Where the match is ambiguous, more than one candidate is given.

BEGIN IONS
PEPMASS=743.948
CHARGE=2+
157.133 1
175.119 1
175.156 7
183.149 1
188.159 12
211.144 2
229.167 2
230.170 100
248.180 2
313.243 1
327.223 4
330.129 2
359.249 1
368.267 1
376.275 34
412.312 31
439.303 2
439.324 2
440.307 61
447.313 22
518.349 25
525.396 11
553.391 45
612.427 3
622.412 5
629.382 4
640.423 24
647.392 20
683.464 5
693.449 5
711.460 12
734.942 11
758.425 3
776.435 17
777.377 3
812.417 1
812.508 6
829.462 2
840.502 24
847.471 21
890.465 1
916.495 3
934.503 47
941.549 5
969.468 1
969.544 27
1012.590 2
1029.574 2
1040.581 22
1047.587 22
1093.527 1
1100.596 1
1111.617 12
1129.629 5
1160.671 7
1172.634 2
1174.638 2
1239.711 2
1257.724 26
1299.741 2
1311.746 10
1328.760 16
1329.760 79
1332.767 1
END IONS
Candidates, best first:
1) (tmt)-PLLSAEEAAK(tmt) [99%]
Molecular formula: C61[13C]8H117N13[15N]2O20 | Share of listed intensity explained: 77% | Observed mass: 1485.881 Da
Peak identities:
| m/z | ion |
|---|---|
| 230.17 | intact tag |
| 440.31 | b2 |
| 934.50 | y7 |
| 553.39 | b3 |
| 376.28 | y1 |
| 412.31 | a2 |
| 969.54 | b7 |
| 518.35 | y3 |
| 840.50 | b6 |
| 640.42 | b4 |
| 1047.59 | y8 |
| 1040.58 | b8 |
| 447.31 | y2 |
| 847.47 | y6 |
| 647.39 | y4 |
| 776.44 | y5 |
| 1111.62 | b9 |
| 711.46 | b5 |
| 734.94 | parent-H2O++ |
| 525.40 | a3 |
| 1160.67 | y9 |
| 812.51 | a6 |
| 683.46 | a5 |
| 622.41 | b4-H2O |
| 693.45 | b5-H2O |
| 941.55 | a7 |
| 327.22 | b1 |
| 629.38 | y4-H2O |
| 612.43 | a4 |
| 916.50 | y7-H2O |
| 758.43 | y5-H2O |
| 1012.59 | a8 |
| 829.46 | y6-H2O |
| 1029.57 | y8-H2O |
| 330.13 | int(AEE) |
| 359.25 | y1-NH3 |

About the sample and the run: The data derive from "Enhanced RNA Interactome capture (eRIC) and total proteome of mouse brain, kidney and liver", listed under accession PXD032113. Organism: Mus musculus. The sample: strain: C57BL/6J; genotype: wild type. Proteins were subjected to digestion with trypsin. Spectra were acquired on Orbitrap Fusion Lumos.